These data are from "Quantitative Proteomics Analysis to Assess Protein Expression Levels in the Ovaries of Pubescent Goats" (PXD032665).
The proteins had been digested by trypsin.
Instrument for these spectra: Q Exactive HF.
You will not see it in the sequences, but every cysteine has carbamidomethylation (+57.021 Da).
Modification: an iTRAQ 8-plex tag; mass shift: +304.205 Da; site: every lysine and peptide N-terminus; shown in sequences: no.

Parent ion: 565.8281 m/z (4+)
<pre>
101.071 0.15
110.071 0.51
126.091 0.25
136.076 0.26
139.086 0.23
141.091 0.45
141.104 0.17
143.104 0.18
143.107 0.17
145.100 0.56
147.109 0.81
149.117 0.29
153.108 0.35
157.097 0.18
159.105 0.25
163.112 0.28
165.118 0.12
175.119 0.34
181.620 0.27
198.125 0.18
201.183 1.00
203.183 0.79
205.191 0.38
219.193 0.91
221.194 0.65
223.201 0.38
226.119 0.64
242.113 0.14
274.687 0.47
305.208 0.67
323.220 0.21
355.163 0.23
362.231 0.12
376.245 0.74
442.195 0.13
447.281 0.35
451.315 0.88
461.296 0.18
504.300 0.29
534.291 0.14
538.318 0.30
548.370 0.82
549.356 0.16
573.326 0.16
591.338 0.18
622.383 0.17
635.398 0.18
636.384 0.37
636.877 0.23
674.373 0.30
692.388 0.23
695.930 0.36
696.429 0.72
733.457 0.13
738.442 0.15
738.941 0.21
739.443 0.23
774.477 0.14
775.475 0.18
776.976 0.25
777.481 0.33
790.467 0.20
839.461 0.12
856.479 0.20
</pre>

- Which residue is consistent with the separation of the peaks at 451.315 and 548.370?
  Observed difference: 97.055. Matching residue: proline (P). Residue mass: 97.053.

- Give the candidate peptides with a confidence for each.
  AAGSTFKPQESPK
Posterior probability: 99%

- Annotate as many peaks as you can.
  - 451.315: y1
- 548.370: y2
- 274.687: y2^2
- 635.398: y3
- 376.245: b1
- 447.281: b2
- 504.300: b3
- 591.338: b4
- 692.388: b5
- 839.461: b6
- 636.384: b7^2
- 573.326: b4-H2O
- 674.373: b5-H2O
- 101.071: imm Q
- 305.208: cleaved tag

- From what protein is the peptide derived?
  DNA repair protein XRCC1 (XRCC1, A0A452FF47), residues 229 to 241 (other genes whose proteins hold it: 4).

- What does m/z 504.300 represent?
  m/z 504.300 is b3: the first 3 residues (AAG), charge 1+.